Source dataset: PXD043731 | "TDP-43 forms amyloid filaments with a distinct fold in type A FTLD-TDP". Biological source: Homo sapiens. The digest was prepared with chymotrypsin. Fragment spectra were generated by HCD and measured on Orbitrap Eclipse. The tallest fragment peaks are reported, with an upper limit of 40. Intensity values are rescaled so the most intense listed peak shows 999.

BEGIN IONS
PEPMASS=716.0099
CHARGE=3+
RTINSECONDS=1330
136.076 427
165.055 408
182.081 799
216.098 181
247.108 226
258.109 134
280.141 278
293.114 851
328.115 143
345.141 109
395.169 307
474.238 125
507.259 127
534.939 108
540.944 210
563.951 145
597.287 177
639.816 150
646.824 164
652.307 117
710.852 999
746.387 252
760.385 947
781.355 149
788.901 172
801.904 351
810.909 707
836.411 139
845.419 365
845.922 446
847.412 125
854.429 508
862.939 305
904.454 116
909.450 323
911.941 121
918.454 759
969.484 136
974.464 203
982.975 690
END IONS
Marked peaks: 182.081 (y1), 280.141 (b3), 395.169 (b4), 652.307 (b6), 781.355 (b7), 597.287 (b11²⁺), 646.824 (b12²⁺), 710.852 (b13²⁺), 760.385 (b14²⁺), 810.909 (b15²⁺), 854.429 (b16²⁺), 918.454 (b17²⁺), 982.975 (b18²⁺), 293.114 (y2-H2O), 801.904 (b15-H2O²⁺), 845.419 (b16-H2O²⁺), 909.450 (b17-H2O²⁺), 974.464 (b18-NH3²⁺), 216.098 (int(SQ)), 258.109 (int(QE)), 345.141 (int(SQE)), 136.076 (immonium Y), 845.922 (b16-H2O²⁺ isotope)
Proposed sequence: AAHDKEEAANRVQVTSQEY, 99%
Modifications: none; Elemental formula: C89H140N28O34; Monoisotopic mass: 2145.0087 Da; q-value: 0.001; Neutral mass: 2145.008 Da; Order not shown by the fragments: A1-H3, K5-E6, A8-R11